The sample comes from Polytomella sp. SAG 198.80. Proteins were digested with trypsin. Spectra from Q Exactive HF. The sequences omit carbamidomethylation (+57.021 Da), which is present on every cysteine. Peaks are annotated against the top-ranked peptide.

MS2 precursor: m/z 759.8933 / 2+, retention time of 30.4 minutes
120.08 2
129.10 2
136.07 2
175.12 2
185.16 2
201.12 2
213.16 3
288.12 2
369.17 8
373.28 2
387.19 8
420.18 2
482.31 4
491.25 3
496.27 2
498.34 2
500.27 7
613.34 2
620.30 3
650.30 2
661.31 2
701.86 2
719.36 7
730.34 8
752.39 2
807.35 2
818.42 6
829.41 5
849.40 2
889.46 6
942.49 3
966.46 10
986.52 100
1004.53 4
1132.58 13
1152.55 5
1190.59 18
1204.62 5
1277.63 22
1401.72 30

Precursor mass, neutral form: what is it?
1517.772 Da, the result of (m/z minus 1.00728) times 2.

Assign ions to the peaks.
175.12 y1+ +R; 491.25 y4+ +TSQ; 620.30 y5+ +E; 719.36 y6+ +V; 818.42 y7+ +V; 889.46 y8+ +A; 986.52 y9+ +P; 1190.59 y11+ +GF; 1277.63 y12+ +S; 201.12 int IS; 120.08 immonium F

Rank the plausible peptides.
GAISGFPAVVETSQR (99%)

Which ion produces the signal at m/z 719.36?
What appears at m/z 719.36 is y6+, namely the last 6 residues (VETSQR), charge 1+.

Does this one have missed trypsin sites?
Zero missed sites.

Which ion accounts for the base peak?
m/z 986.52 corresponds to y9+, i.e. the last 9 residues (PAVVETSQR), charge 1+.